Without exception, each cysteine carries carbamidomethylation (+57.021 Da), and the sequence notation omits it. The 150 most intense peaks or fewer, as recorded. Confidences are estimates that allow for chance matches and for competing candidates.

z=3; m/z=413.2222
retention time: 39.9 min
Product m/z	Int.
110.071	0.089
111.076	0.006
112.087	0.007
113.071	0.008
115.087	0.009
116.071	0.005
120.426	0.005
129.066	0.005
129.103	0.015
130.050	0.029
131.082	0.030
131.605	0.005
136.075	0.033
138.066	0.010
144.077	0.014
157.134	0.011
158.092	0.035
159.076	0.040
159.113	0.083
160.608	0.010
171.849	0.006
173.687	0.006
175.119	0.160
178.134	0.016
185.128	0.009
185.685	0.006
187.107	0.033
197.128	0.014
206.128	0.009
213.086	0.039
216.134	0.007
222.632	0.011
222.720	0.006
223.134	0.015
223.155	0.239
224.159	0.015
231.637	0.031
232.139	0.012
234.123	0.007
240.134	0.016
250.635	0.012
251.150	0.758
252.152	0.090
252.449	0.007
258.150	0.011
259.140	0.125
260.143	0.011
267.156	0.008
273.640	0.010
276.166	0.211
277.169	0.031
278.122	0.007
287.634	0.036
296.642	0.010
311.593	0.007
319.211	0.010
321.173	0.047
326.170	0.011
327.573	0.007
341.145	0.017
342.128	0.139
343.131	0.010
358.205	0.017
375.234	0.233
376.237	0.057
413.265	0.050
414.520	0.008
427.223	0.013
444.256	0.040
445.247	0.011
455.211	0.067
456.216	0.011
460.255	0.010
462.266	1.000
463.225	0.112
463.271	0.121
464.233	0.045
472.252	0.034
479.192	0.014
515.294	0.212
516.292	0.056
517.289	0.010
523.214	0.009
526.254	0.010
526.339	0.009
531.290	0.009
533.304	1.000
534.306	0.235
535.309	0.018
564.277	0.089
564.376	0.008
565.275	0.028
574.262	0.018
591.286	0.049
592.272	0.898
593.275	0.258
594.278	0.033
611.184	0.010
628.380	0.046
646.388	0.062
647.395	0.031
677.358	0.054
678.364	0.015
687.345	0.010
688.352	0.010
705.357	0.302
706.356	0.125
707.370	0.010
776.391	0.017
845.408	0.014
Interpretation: HLPDQ(deam)LASVTR (confident, 99%)
PTMs: deamidation on Q5; Elemental formula: C53H88N16O18; Protein match: Sedoheptulokinase (SHPK, Q9UHJ6); Protein positions: 377-387; Organism: Homo sapiens; Neutral mass: 1236.645 Da
What each peak is:
| m/z | ion |
|---|---|
| 110.071 | Imm-H |
| 111.076 | Imm-H M+1 |
| 112.087 | Imm-R-NH3 |
| 131.082 | int(AS-CO) |
| 157.134 | int(LA-CO) |
| 158.092 | y1-NH3+ |
| 159.076 | int(AS) |
| 159.113 | int(SV-CO) |
| 175.119 | y1+ |
| 185.128 | int(LA) |
| 187.107 | int(SV) |
| 213.086 | int(PD) |
| 222.632 | y4-H2O++ |
| 223.155 | a2+ |
| 224.159 | a2+ M+1 |
| 231.637 | y4++ |
| 232.139 | y4++ M+1 |
| 251.150 | b2+ |
| 252.152 | b2+ M+1 |
| 258.150 | y5-H2O++ |
| 259.140 | y2-NH3+ |
| 260.143 | y2-NH3+ M+1 |
| 267.156 | y5++ |
| 276.166 | y2+ |
| 277.169 | y2+ M+1 |
| 287.634 | b5-H2O++ |
| 296.642 | b5++ |
| 326.170 | int(LPD) |
| 342.128 | int(PDQ(deam)) |
| 343.131 | int(PDQ(deam)) M+1 |
| 358.205 | y3-NH3+ |
| 375.234 | y3+ |
| 376.237 | y3+ M+1 |
| 444.256 | y4-H2O+ |
| 455.211 | int(LPDQ(deam)) |
| 456.216 | int(LPDQ(deam)) M+1 |
| 462.266 | y4+ |
| 463.225 | b4+ |
| 463.271 | y4+ M+1 |
| 464.233 | b4+ M+1 |
| 515.294 | y5-H2O+ |
| 533.304 | y5+ |
| 534.306 | y5+ M+1 |
| 535.309 | y5+ M+2 |
| 564.277 | a5+ |
| 565.275 | a5+ M+1 |
| 574.262 | b5-H2O+ |
| 592.272 | b5+ |
| 593.275 | b5+ M+1 |
| 594.278 | b5+ M+2 |
| 628.380 | y6-H2O+ |
| 646.388 | y6+ |
| 647.395 | y6+ M+1 |
| 677.358 | a6+ |
| 678.364 | a6+ M+1 |
| 687.345 | b6-H2O+ |
| 705.357 | b6+ |
| 706.356 | b6+ M+1 |
| 776.391 | b7+ |
| 845.408 | b8-H2O+ |

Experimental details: The sample under study is from Homo sapiens. Proteolysis: trypsin. Dissociation method: HCD.